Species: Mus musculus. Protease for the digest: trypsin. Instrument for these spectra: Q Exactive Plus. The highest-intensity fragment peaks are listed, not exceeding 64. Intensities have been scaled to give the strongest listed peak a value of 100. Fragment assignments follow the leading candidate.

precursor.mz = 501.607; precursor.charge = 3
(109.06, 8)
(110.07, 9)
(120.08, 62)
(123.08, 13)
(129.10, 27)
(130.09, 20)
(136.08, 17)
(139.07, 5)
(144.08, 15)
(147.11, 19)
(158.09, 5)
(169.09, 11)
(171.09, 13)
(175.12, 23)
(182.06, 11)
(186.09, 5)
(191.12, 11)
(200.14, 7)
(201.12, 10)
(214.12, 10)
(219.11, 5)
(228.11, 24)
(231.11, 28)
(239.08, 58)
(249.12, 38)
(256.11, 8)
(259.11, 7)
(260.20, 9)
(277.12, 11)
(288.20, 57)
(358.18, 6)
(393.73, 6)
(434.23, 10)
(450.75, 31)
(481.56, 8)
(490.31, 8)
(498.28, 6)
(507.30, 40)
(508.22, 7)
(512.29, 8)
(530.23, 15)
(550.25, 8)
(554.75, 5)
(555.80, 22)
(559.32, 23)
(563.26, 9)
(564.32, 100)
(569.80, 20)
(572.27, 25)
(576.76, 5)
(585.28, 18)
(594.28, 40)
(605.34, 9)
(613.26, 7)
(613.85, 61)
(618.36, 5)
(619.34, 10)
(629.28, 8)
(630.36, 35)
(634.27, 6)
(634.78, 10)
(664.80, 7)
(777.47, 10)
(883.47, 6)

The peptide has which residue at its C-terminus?
The residue is arginine (R).

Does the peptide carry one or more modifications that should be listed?
Nope.

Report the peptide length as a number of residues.
A total of 13 residues.

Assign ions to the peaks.
175.12 [y1 +R], 434.23 [y4 +AST], 630.36 [y6 +PV], 393.73 [y7^2 +R], 450.75 [y8^2 +N], 507.30 [y9^2 +L], 564.32 [y10^2 +N], 613.85 [y11^2 +V], 277.12 [b2 +EF], 158.09 [y1-NH3], 883.47 [y8-NH3], 555.80 [y10-NH3^2], 605.34 [y11-NH3^2], 259.11 [b2-H2O], 358.18 [b3-H2O], 249.12 [a2], 214.12 [internal-VN], 498.28 [internal-NLNR], 120.08 [immonium F]

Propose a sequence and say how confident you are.
EFVNLNRPVASTR (99%)

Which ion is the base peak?
m/z 564.32 is identified as y10^2, representing the last 10 residues (NLNRPVASTR), charge 2+.

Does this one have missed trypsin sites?
Missed cleavages: none.